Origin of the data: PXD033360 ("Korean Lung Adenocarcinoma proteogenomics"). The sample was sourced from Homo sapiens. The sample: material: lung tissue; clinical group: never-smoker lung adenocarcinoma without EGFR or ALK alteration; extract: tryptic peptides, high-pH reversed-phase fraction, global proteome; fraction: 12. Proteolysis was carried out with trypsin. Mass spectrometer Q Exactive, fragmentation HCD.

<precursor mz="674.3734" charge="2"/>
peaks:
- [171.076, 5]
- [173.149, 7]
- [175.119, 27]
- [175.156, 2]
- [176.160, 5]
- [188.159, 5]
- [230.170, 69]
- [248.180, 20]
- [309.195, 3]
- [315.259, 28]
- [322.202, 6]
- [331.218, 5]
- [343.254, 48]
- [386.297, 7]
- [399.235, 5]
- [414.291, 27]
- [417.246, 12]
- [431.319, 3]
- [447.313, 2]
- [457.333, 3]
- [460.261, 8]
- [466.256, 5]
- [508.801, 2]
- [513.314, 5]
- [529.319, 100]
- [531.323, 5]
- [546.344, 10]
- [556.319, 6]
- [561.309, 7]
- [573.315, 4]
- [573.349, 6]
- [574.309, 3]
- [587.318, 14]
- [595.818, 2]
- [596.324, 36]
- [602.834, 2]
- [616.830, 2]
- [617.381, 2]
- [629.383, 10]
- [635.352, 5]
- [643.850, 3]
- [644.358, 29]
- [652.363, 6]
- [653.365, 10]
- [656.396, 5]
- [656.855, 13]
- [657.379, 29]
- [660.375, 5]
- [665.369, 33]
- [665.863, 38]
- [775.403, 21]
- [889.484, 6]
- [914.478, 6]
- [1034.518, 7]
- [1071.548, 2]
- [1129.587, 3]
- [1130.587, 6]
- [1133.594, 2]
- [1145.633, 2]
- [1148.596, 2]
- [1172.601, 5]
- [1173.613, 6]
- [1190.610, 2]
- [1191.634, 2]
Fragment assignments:
175.119	y1
417.246	y3
573.349	y4
331.218	b1
460.261	b2
561.309	b3
660.375	b4
775.403	b5
466.256	b6(2+)
587.318	b8(2+)
399.235	y3-H2O
556.319	y4-NH3
914.478	b6-NH3
665.369	prec-H2O(2+)
665.863	prec-NH3(2+)
230.170	intact tag
Candidate: [+229.1629]-TETVDRLER - 0.99
Modifications: a TMT 6/10/11-plex tag on the N-terminus | Elemental formula: C53[13C]4H99N16[15N]O20 | Mass error: -2.5 ppm | Bond coverage: 7 of 8 | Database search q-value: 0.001 | Protein match: Myosin-14 (MYH14, Q7Z406) | Species: Homo sapiens | Order not fixed by the main ion series: L7-E8